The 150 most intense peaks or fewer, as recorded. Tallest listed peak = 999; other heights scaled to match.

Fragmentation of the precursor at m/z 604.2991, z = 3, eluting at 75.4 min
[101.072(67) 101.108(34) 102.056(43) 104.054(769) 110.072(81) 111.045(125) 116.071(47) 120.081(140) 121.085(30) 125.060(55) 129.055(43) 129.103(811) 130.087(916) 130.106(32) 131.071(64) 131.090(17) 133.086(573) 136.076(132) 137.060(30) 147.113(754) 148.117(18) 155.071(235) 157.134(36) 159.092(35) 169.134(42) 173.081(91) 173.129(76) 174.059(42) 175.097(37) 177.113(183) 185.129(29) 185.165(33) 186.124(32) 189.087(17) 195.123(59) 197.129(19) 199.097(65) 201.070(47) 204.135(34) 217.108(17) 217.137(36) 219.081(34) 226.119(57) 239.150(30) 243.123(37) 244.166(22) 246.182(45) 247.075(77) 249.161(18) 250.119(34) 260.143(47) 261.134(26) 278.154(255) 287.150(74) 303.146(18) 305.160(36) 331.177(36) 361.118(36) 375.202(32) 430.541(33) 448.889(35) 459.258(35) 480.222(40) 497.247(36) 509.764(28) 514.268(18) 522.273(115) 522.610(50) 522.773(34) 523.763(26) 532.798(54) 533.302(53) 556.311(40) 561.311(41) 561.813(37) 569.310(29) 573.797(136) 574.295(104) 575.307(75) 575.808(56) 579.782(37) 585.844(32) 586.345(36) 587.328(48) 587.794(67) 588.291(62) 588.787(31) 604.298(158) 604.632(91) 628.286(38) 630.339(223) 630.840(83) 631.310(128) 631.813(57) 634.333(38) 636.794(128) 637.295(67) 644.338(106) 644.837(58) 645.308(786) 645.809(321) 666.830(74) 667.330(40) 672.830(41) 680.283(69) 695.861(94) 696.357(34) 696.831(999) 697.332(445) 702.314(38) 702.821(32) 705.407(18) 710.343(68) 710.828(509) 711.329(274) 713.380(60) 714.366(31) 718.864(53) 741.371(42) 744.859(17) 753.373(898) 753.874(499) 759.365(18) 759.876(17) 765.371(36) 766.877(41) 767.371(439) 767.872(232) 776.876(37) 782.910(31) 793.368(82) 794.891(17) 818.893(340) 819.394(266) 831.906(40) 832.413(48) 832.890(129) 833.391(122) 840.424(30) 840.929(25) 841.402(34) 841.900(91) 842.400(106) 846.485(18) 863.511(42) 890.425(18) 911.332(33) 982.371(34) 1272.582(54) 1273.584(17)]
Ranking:
1. MDNYRIPRENMLMK: 99%
Elemental formula: C76H127N23O22S3
Calculated mass: 1809.8688 Da
Precursor mass error: +3.7 ppm
Intensity explained: 47%
Backbone bonds with an ion: 11 of 13
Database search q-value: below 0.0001
Assigned peaks: 147.113 -> y1 | 278.154 -> y2 | 765.371 -> y6 | 509.764 -> y8²⁺ | 782.910 -> y12²⁺ | 522.273 -> y12³⁺ | 840.424 -> y13²⁺ | 247.075 -> b2 | 361.118 -> b3 | 680.283 -> b5 | 793.368 -> b6 | 890.425 -> b7 | 523.763 -> b8²⁺ | 645.308 -> b10²⁺ | 710.828 -> b11²⁺ | 767.371 -> b12²⁺ | 832.890 -> b13²⁺ | 129.103 -> y1-H2O | 130.087 -> y1-NH3 | 260.143 -> y2-H2O | 831.906 -> y13-NH3²⁺ | 1272.582 -> b10-NH3 | 636.794 -> b10-NH3²⁺ | 702.314 -> b11-NH3²⁺ | 219.081 -> a2 | 604.298 -> precursor³⁺ | 497.247 -> PREN internal | 628.286 -> PRENM internal | 741.371 -> PRENML internal | 101.108 -> Imm-K | 102.056 -> Imm-E | 104.054 -> Imm-M | 136.076 -> Imm-Y | 130.106 -> y1-H2O+i | 131.090 -> y1-NH3+i | 148.117 -> y1+i | 522.610 -> y12³⁺+i | 604.632 -> precursor³⁺+i | 637.295 -> b10-NH3²⁺+i | 645.809 -> b10²⁺+i | 702.821 -> b11-NH3²⁺+i | 711.329 -> b11²⁺+i | 767.872 -> b12²⁺+i | 832.413 -> y13-NH3²⁺+i | 833.391 -> b13²⁺+i | 840.929 -> y13²⁺+i | 1273.584 -> b10-NH3+i

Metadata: Organism(s): Mus musculus. Sample details: fraction: SAX fraction pH 11. The protease used was trypsin. How were the ions fragmented? By HCD.